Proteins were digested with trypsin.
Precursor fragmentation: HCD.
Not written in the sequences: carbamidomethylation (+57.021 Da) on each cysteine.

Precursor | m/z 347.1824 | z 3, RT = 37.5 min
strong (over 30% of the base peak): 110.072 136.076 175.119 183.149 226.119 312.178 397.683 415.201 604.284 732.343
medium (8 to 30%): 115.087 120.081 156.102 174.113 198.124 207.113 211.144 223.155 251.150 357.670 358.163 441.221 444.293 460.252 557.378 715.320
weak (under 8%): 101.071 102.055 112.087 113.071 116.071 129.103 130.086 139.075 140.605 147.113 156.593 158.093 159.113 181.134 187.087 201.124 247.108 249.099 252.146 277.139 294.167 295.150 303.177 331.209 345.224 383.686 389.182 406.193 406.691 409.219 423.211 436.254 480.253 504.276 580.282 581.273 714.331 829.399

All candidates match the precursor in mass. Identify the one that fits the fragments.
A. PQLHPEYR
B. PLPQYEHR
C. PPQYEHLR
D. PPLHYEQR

PLPQYEHR, candidate B.

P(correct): 0.99
Interpreted peaks: a2 = 183.149; y4 = 604.284; y1 = 175.119; y6++ = 415.201; y2 = 312.178; imm. Y = 136.076; y5 = 732.343; imm. H = 110.072; int(PQ) = 226.119; y3 = 441.221; b2 = 211.144; y5-NH3 = 715.320; int(PQ-CO) = 198.124; y5-NH3++ = 358.163; y5-H2O++ = 357.670; y5-H2O = 714.331; y1-NH3 = 158.093; int(PQY) = 389.182; imm. E = 102.055; imm. R-NH3 = 112.087; y3-H2O = 423.211; y6-NH3++ = 406.691; b4 = 436.254; imm. Q = 101.071; y2-NH3 = 295.150; y2++ = 156.593; y6 = 829.399; y6-H2O++ = 406.193; y6+++ = 277.139; y2-H2O = 294.167